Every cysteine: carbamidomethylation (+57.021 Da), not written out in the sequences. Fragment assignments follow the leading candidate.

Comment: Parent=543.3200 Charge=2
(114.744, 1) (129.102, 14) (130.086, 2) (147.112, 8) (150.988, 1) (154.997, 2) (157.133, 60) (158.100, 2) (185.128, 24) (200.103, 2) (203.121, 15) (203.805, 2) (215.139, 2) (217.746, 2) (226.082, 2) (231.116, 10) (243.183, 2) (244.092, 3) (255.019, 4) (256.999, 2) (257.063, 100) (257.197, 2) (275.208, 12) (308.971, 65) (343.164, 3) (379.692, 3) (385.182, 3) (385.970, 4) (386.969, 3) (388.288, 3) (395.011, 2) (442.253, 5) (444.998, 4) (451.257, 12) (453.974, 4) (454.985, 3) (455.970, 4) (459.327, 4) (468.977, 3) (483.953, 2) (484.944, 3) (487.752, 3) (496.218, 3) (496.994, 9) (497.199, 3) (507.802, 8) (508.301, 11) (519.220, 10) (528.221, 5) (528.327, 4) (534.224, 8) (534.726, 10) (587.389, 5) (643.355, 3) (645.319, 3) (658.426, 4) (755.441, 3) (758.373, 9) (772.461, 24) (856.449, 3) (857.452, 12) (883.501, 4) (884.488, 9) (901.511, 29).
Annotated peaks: 157.13: a2, 901.51: y8, 772.46: y7, 185.13: b2, 129.10: y1-H2O, 275.21: y2, 451.26: y8++, 884.49: y8-NH3, 147.11: y1, 507.80: y9++, 442.25: y8-H2O++, 587.39: y5, 459.33: y4, 658.43: y6, 883.50: y8-H2O, 385.18: internal-NAQA, 755.44: y7-NH3, 388.29: y3, 257.20: y2-H2O, 130.09: y1-NH3
Peptide call: ALENAQAIKK - 0.99
Formula: C47H84N14O15
Bonds covered: 9 of 9
From protein: NLR family member X1 (NLRX1, Q86UT6)
Precursor neutral mass: 1084.625 Da
Order not shown by the fragments: none

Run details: The specimen is from Homo sapiens. For these spectra the fragmentation method was HCD.